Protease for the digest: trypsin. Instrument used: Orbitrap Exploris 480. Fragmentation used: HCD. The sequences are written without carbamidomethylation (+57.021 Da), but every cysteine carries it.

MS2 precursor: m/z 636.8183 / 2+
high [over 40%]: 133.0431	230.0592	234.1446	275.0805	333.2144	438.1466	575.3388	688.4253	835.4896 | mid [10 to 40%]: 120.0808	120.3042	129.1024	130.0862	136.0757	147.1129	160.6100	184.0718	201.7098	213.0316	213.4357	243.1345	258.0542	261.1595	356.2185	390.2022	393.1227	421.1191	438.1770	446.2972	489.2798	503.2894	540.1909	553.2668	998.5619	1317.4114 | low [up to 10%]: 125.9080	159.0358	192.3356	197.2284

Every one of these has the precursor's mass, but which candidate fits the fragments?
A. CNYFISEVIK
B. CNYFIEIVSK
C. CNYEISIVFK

Final answer: B, CNYFIEIVSK.

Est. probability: 0.99
Identified fragments: 147.1129: y1; 234.1446: y2; 333.2144: y3; 446.2972: y4; 575.3388: y5; 688.4253: y6; 835.4896: y7; 998.5619: y8; 275.0805: b2; 438.1466: b3; 129.1024: y1-H2O; 130.0862: y1-NH3; 258.0542: b2-NH3; 421.1191: b3-NH3; 133.0431: a1; 243.1345: int IE; 261.1595: int FI; 356.2185: int IEI; 390.2022: int FIE; 503.2894: int FIEI; 553.2668: int YFIE; 120.0808: imm F; 136.0757: imm Y